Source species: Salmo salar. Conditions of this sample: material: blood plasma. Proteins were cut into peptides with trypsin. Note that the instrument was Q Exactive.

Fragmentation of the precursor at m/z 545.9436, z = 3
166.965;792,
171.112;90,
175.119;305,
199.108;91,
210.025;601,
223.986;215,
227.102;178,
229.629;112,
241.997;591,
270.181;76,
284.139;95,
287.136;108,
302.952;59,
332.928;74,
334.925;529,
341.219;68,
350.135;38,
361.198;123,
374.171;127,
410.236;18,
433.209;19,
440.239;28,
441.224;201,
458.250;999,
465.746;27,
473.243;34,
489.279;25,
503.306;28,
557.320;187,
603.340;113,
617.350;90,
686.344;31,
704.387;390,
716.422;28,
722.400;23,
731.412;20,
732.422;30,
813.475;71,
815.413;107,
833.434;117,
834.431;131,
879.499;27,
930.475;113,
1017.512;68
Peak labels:
175.119  y1 +R
361.198  y2 +W
458.250  y3 +P
229.629  y3²⁺
557.320  y4 +V
704.387  y5 +F
833.434  y6 +E
930.475  y7 +P
465.746  y7²⁺
1017.512  y8 +S
270.181  b3 +VGL
341.219  b4 +A
440.239  y3-H2O
441.224  y3-NH3
815.413  y6-H2O
171.112  int(GL)
199.108  int(PE-CO)
227.102  int(PE)
284.139  int(PW)
350.135  int(AYD)
374.171  int(PEF)
Best match: VGLAYDSPEFVPWR - 0.99
Formula: C78H110N18O21 | Calculated monoisotopic mass: 1634.8093 Da | Precursor error: -0.2 ppm | Matched intensity: 49% | From protein: Lipocalin-15 (lcn15, A0A1S3PHD4) | Species: Salmo salar | Residues whose order the peaks leave open: V1-L3, Y5-D6